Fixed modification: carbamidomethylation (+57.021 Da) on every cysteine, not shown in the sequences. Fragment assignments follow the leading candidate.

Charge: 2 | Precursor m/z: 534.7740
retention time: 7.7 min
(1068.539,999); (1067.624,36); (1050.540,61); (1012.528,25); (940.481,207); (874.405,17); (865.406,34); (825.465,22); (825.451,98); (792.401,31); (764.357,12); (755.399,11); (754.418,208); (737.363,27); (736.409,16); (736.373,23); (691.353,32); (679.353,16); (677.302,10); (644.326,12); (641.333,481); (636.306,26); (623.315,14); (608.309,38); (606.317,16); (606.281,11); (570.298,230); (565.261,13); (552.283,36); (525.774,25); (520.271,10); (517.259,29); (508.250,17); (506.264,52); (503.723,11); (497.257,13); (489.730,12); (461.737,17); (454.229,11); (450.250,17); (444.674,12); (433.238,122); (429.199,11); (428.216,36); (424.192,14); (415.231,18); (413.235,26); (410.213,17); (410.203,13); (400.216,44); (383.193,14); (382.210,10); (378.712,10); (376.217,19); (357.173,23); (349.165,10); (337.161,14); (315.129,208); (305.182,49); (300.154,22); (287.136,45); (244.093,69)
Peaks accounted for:
305.182 y3 +TGK
376.217 y4 +A
433.238 y5 +G
570.298 y6 +H
641.333 y7 +A
754.418 y8 +I
825.451 y9 +A
413.235 y9(2+)
940.481 y10 +D
506.264 y11(2+) +A
244.093 b3 +GAD
315.129 b4 +A
428.216 b5 +I
636.306 b7 +AH
764.357 b9 +GA
865.406 b10 +T
415.231 y5-H2O
552.283 y6-H2O
623.315 y7-H2O
736.409 y8-H2O
461.737 y10-H2O(2+)
497.257 y11-H2O(2+)
410.203 b5-H2O
287.136 a4
400.216 a5
608.309 a7
736.373 a9
525.774 prec-H2O(2+)
1068.539 prec
300.154 DAI internal
337.161 AHGA internal
Call: GADAIAHGATGK
Probability: 0.99
Molecular formula: C44H73N15O16 | Calculated mass: 1067.5360 Da | Mass error: -2.4 ppm | Share of listed intensity explained: 85% | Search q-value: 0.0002 | Protein's organism: Akkermansia muciniphila | Peptide ends: one end was not made by the enzyme | Residues whose order the peaks leave open: G11-K12

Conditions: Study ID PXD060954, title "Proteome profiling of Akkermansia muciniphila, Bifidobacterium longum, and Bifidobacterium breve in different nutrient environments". Species of origin: Akkermansia muciniphila ATCC BAA-835. The study asks how glycans shape growth and protein expression of Akkermansia muciniphila, Bifidobacterium breve and Bifidobacterium longum in monoculture and pairwise co-culture. Cultures were grown anaerobically for 24 h in BHI base medium alone or with glucose + N-acetylglucosamine, mucin or arabinoxylan, with three biological replicates each, and analysed by label-free proteomics. Experimental condition: strain: ATCC BAA-835; treatment: monoculture; medium: BHI base medium; material: cell pellet; time: 24 h. Enzyme: trypsin. Acquired on timsTOF Pro.